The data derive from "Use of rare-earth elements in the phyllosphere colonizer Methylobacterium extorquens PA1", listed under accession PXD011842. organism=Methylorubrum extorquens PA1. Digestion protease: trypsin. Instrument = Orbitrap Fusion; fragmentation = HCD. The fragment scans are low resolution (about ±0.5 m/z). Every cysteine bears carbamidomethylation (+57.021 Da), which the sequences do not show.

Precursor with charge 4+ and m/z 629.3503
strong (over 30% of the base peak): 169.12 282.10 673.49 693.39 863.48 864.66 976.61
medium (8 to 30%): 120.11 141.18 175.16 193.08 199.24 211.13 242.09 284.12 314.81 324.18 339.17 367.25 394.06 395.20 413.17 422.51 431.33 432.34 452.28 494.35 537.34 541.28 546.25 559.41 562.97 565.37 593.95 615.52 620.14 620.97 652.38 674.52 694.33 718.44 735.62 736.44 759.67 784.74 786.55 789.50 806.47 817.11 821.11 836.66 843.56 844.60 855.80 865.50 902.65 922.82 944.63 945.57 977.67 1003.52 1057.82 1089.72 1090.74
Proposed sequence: IRAFANIGSDPALMLTGPVDVTKK - highly likely
Formula: C112H188N30O33S; Precursor error: +1.8 ppm; Bond coverage: 5 of 23; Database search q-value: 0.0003; Measured neutral mass: 2513.372 Da; Residues whose order the peaks leave open: I1-A5, I7-D10, P11-M14, T16-K24
Ion assignments: 673.49 b6 | 735.62 y14 2+ | 843.56 y8 or b8 | 324.18 b3-NH3 | 1057.82 y10 | 944.63 y9 | 559.41 b5 | 120.11 imm F | 394.06 b7 2+ or y7 2+ | 786.55 y7 or b7 | 674.52 b6 isotope | 422.51 b8 2+ or y8 2+ | 836.66 y16 2+ or b16 2+